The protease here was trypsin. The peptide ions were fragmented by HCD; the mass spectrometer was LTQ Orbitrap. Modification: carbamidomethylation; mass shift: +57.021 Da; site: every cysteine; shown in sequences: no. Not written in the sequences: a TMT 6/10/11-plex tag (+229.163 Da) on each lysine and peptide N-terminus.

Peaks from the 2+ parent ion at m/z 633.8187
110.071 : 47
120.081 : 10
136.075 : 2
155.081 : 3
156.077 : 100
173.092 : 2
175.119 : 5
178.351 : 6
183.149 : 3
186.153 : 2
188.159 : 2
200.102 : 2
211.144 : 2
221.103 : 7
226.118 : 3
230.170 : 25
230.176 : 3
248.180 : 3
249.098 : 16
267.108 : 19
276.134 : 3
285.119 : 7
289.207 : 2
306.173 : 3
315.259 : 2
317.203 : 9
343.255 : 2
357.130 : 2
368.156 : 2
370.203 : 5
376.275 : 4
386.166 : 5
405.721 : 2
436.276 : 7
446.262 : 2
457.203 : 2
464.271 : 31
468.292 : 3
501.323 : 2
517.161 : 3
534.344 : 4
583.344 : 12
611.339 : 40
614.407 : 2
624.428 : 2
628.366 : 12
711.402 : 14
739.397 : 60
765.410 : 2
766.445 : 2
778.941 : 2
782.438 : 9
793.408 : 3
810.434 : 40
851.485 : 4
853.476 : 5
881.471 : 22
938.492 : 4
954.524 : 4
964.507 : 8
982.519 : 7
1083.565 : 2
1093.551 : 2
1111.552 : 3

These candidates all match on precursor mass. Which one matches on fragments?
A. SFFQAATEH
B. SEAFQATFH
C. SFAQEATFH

(A)
How many b and y ions match? 12 for A, 4 for B and 5 for C.

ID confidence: confident
Labelled peaks:
H immonium: 110.071
F immonium: 120.081
int. AT-H2O: 155.081
y1: 156.077
int. AT: 173.092
int. QA: 200.102
cleaved tag: 230.170
y2-H2O: 267.108
int. FQ: 276.134
y2: 285.119
a1: 289.207
b1: 317.203
y3-H2O: 368.156
y3: 386.166
a2: 436.276
b2-H2O: 446.262
y4: 457.203
b2: 464.271
a3: 583.344
b3: 611.339
a4: 711.402
b4: 739.397
a5: 782.438
b5-NH3: 793.408
b5: 810.434
a6: 853.476
b6: 881.471
a7: 954.524
b7-H2O: 964.507
b7: 982.519
a8: 1083.565
b8-H2O: 1093.551
b8: 1111.552